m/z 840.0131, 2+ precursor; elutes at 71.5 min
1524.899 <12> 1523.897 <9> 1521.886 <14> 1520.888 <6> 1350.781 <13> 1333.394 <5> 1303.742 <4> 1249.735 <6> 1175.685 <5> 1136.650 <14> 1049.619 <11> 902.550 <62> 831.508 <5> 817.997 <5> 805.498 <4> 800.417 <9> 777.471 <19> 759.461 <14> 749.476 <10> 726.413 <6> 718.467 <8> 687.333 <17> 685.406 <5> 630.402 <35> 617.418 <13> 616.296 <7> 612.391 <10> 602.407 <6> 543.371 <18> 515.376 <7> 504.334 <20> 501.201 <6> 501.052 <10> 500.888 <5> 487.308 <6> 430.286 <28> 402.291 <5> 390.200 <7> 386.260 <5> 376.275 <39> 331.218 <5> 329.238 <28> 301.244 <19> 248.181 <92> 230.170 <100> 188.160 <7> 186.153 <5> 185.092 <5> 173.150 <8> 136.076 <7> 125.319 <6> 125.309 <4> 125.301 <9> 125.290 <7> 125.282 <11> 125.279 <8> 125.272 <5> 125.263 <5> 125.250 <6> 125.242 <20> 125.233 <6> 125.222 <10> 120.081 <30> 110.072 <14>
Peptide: [TMT6plex]-VTLSFPSTLQK[TMT6plex]
Match probability: 99%
Modified residues: a TMT 6/10/11-plex tag on the N-terminus and a TMT 6/10/11-plex tag on K11
Calculated monoisotopic mass: 1678.0071 Da
Precursor error: +2.7 ppm
Intensity explained: 59%
Bond coverage: 10 of 10
Taxon: Gadus morhua
Neutral mass: 1678.012 Da
Residues the ladder does not order: none
Annotation:
120.081,Imm-F
185.092,internal PS
230.170,intact tag
301.244,a1
329.238,b1
376.275,y1
402.291,a2
430.286,b2
487.308,y2-NH3
504.334,y2
515.376,a3
543.371,b3
602.407,a4
612.391,b4-H2O
617.418,y3
630.402,b4
718.467,y4
749.476,a5
759.461,b5-H2O
777.471,b5
805.498,y5
902.550,y6
1049.619,y7
1136.650,y8
1175.685,b9
1249.735,y9
1303.742,b10
1350.781,y10

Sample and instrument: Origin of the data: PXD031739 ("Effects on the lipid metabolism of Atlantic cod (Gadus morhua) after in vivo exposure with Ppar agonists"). Sample species: Gadus morhua. Recorded for this sample: material: liver. The proteins underwent trypsin digestion. Peptides were fragmented with HCD and the spectra were recorded on Q Exactive.